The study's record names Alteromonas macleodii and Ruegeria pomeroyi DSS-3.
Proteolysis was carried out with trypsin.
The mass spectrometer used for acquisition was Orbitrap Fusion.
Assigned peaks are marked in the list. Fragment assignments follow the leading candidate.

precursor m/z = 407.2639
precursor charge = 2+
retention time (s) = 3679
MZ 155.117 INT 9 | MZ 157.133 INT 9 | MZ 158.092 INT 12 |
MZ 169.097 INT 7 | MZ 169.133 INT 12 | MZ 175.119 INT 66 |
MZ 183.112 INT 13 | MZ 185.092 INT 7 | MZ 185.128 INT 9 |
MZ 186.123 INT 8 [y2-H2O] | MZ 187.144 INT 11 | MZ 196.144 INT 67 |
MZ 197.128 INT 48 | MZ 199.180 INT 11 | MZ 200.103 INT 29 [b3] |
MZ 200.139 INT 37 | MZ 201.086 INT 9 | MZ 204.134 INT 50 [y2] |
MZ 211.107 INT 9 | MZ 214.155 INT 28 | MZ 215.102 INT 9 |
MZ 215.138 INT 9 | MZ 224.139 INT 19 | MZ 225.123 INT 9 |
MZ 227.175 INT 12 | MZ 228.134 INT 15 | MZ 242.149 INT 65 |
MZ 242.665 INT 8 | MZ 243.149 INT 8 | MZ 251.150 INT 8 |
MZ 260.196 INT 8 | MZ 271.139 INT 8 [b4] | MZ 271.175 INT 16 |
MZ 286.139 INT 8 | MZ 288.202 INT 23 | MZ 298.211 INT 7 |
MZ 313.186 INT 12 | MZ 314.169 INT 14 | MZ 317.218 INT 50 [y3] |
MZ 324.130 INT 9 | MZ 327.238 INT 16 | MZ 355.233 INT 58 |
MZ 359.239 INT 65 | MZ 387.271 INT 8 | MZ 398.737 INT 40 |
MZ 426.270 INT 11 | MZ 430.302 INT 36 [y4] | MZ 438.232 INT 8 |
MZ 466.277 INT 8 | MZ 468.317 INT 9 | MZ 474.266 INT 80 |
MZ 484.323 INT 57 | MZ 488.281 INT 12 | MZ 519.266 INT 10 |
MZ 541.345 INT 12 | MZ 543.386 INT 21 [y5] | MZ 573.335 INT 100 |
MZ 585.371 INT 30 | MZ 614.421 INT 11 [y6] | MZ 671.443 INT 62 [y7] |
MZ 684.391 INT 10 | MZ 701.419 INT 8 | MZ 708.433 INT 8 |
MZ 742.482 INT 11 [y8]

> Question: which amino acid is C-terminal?
That is lysine (K).

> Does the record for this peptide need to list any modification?
No modification to report.

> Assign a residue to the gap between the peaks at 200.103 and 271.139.
The residue matching the gap of 71.036 is alanine (A), residue mass 71.037.

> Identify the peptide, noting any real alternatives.
AAGAILIGK
ID confidence: 0.98

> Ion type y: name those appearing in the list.
y2, y3, y4, y5, y6, y7 and y8.

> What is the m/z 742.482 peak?
The identity of the m/z 742.482 peak is y8: the last 8 residues (AGAILIGK), charge 1+.

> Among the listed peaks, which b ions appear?
b3 and b4.